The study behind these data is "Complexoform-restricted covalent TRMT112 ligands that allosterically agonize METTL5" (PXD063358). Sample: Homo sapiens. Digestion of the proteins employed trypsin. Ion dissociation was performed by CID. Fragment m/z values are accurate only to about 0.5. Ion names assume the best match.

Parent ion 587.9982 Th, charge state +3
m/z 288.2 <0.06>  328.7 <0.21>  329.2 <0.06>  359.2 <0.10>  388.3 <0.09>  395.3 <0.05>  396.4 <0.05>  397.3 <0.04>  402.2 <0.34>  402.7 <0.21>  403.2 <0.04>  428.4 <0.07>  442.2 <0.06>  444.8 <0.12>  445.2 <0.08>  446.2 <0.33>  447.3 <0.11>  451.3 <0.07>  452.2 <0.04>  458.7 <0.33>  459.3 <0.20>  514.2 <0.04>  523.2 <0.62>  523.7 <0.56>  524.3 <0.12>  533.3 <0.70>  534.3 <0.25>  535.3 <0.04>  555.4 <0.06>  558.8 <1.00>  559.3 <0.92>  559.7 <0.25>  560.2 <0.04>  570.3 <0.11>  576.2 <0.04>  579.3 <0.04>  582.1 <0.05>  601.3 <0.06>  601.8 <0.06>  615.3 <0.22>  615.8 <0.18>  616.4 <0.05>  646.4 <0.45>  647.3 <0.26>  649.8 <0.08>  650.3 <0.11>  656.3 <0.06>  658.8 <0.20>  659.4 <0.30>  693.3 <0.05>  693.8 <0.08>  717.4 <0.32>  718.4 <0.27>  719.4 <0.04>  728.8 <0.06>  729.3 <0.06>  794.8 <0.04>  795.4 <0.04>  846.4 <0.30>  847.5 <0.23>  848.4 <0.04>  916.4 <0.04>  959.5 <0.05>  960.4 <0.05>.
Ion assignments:
* 288.2 = y_2
* 359.2 = y_3
* 446.2 = y_4
* 533.3 = y_5
* 646.4 = y_6
* 717.4 = y_7
* 846.4 = y_8
* 959.5 = y_9
* 442.2 = b_1
* 656.3 = b_3
* 328.7 = b_3²⁺
* 402.2 = b_4²⁺
* 916.4 = b_5
* 458.7 = b_5²⁺
* 523.2 = b_6²⁺
* 558.8 = b_7²⁺
* 615.3 = b_8²⁺
* 658.8 = b_9²⁺
* 649.8 = b_9-H2O²⁺
* 447.3 = y_4+i
* 534.3 = y_5+i
Ranked matches:
#1 (tmtpro)-HVDFLEAISSALR (confidence 0.99)
Modified residues: a TMTpro tag on the N-terminus
Intensity explained: 52%
Backbone bonds with an ion: 10 of 12
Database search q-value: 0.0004
Protein match: HEAT repeat-containing protein 3 (HEATR3, Q7Z4Q2)
Organism: Homo sapiens
Observed mass: 1760.973 Da